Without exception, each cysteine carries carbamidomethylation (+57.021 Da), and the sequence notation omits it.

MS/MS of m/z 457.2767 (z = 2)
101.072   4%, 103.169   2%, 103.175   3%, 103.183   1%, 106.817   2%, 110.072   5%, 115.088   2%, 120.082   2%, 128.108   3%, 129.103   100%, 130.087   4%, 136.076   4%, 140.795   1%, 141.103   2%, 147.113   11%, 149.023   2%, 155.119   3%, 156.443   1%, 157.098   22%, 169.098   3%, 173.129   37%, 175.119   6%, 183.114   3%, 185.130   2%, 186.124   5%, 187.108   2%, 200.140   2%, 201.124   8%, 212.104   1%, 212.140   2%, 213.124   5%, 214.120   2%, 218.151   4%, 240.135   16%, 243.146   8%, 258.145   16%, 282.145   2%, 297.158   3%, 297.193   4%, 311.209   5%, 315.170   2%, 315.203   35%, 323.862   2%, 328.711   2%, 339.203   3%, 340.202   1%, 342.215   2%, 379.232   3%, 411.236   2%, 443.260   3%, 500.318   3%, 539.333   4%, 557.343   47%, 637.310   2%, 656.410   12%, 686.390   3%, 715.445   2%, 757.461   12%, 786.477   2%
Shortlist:
1. GVTVGGKPAK: very strong, 99%
Formula: C40H72N12O12 | Calculated mass: 912.5393 Da | Mass error: -0.5 ppm | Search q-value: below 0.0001 | Protein match: Receptor family ligand-binding protein (L490_1822, A0ABR4RCL6) | Position in protein: 94-103 | Protein's organism: Bordetella bronchiseptica
Ions assigned:
129.103 a2+
130.087 y1-NH3+
141.103 int PA-CO
147.113 y1+
157.098 b2+
169.098 int PA
186.124 int GK
200.140 y2-H2O+
201.124 y2-NH3+
214.120 int VGG
218.151 y2+
240.135 b3-H2O+
243.146 int GGK
258.145 b3+
297.193 y3-H2O+
315.170 int TVGG
315.203 y3+
328.711 y7++
339.203 b4-H2O+
342.215 int VGGK
379.232 y8++
500.318 y5+
557.343 y6+
656.410 y7+
757.461 y8+

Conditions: Source species: Bordetella bronchiseptica. Experimental condition: material: cells; medium: Stainer-Scholte medium. Proteins were cut into peptides with trypsin. MS used: Q Exactive.